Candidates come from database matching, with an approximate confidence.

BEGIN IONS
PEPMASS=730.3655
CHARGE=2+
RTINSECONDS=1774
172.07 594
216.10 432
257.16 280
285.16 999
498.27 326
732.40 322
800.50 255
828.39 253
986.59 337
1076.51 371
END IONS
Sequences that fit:
1. GNLVFTGTGDGFFK (fairly confident)
Modifications: none
Molecular formula: C68H98N16O20
Calculated monoisotopic mass: 1458.7143 Da
Precursor mass error: +1.4 ppm
Intensity explained: 78%
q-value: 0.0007
Stretches of unproven order: G1-N2, F5-T6, G7-D10, G11-K14
Fragment annotation: b3 = 285.16 | b2 = 172.07 | internal-GTG = 216.10 | y10 = 1076.51 | y4 = 498.27 | a3 = 257.16 | y8 = 828.39

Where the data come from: Experimental condition: material: biological traces on historical clothing; extract: SDS-PAGE single band, trypsin digest. Enzyme used for proteolysis: trypsin. MS/MS acquired on Orbitrap Astral.